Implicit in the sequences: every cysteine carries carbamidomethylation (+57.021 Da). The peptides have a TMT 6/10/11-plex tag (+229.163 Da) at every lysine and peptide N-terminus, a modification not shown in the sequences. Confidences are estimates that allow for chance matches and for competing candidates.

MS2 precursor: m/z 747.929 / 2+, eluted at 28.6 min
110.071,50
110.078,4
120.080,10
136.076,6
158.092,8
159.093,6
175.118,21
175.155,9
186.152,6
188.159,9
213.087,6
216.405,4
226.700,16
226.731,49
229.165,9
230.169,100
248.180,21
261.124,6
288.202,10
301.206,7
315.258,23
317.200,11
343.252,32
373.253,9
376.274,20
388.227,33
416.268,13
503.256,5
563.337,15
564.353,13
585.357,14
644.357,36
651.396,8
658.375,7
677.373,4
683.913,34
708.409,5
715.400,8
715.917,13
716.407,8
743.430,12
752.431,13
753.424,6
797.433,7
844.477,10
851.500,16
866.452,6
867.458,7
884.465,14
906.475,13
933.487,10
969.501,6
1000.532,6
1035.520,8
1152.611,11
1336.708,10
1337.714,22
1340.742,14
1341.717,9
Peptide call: LWDVTSSTK [high, 99%]
PTMs: only the fixed ones; Explained intensity: 36%; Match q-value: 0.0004; Measured neutral mass: 1493.843 Da
Peak identities: 159.09 is imm. W, 230.17 is whole tag, 315.26 is a(1)+, 343.25 is b(1)+, 376.27 is y(1)+, 564.35 is y(3)+, 644.36 is b(3)+, 651.40 is y(4)+, 743.43 is b(4)+, 752.43 is y(5)+, 753.42 is y(5)+ iso1, 844.48 is b(5)+, 851.50 is y(6)+, 1000.53 is b(7)-H2O+, 1152.61 is y(8)+

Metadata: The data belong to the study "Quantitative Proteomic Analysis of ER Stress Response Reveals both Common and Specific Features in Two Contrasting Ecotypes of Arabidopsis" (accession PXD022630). The sample under study is from Arabidopsis thaliana. The digesting enzyme was trypsin. Measured on Q Exactive (HCD).